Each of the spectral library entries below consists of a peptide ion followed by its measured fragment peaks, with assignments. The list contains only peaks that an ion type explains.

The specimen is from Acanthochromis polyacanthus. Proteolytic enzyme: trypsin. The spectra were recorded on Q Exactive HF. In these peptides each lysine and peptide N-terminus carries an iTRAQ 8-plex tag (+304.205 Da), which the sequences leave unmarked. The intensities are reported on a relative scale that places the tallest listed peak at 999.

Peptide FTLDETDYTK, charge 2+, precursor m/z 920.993
136.076/176 = immonium Y;305.210/474 = cleaved tag;330.166/47 = int(TLD);424.286/164 = a1;451.316/999 = y1;525.334/91 = a2;535.316/230 = b2-H2O;552.367/165 = y2;553.326/401 = b2;638.416/49 = a3
648.402/48 = b3-H2O;666.409/152 = b3;715.428/244 = y3;781.438/331 = b4;830.460/35 = y4;882.485/43 = a5;910.490/126 = b5;931.505/103 = y5;1060.549/105 = y6;1126.559/247 = b7
1175.563/82 = y7;1271.595/38 = b8-H2O;1288.662/47 = y8;1289.616/107 = b8;1372.658/121 = b9-H2O;1389.695/134 = y9
Confidence: almost certain, 99%

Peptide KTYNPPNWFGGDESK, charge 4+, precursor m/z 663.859
102.055/97 = immonium E;136.076/98 = immonium Y;159.091/999 = immonium W;230.076/111 = int(GGD);305.210/264 = cleaved tag;309.155/402 = int(NPP);369.257/82 = b1++;377.147/53 = int(FGGD);419.785/72 = b2++;451.315/638 = y1
495.235/109 = int(PPNW);501.317/45 = b3++;538.347/514 = y2;558.335/342 = b4++;606.860/119 = b5++;649.380/85 = y3-H2O;667.393/127 = y3;712.409/248 = b7++;737.508/80 = b1;782.430/69 = y4
839.438/103 = y5;878.458/59 = y6-H2O;896.460/351 = y6;1043.525/40 = y7;1115.657/241 = b4
Confidence: almost certain, 99%

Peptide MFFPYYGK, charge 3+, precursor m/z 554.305
136.076/999 = immonium Y;233.129/423 = int(PY-CO);261.123/148 = int(PY);305.211/149 = cleaved tag;408.256/74 = a1;436.250/452 = b1;451.316/111 = y1;508.338/445 = y2;583.319/500 = b2;671.404/213 = y3
702.392/174 = a3;730.385/436 = b3;834.457/76 = y4
Confidence: almost certain, 99%

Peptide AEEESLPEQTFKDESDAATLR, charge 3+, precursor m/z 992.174
101.071/69 = immonium Q;102.055/24 = immonium E;112.087/23 = immonium R-NH3;158.092/33 = y1-NH3;175.119/475 = y1;199.108/40 = int(PE-CO);215.139/25 = int(TL);227.102/119 = int(PE);241.081/32 = int(EE-H2O);244.129/69 = int(AAT)
259.093/32 = int(EE);271.176/22 = y2-NH3;288.202/102 = y2;305.210/222 = cleaved tag;348.252/81 = a1;355.161/219 = int(PEQ);376.247/724 = b1;389.251/105 = y3;456.210/33 = int(PEQT);460.287/99 = y4
477.295/80 = a2;505.289/391 = b2;531.325/999 = y5;606.340/31 = a3;629.326/24 = y6-NH3;634.332/246 = b3;646.349/71 = y6;733.381/177 = y7;735.379/43 = a4;763.376/327 = b4
822.414/30 = a5;832.399/255 = b5-H2O;844.417/42 = y8-H2O;850.406/411 = b5;862.429/412 = y8;884.966/26 = y13-NH3++;935.499/121 = a6;945.484/353 = b6-H2O;959.439/25 = y9-H2O;963.491/642 = b6
977.454/383 = y9;1006.510/93 = y15++;1007.020/152 = y15++ iso1;1106.577/29 = y17++;1189.577/93 = b8;1222.588/39 = b16++;1300.628/31 = b9-NH3;1317.638/64 = b9;1335.659/176 = b19-NH3++;1556.819/38 = y11
2011.992/32 = y15
Confidence: almost certain, 99%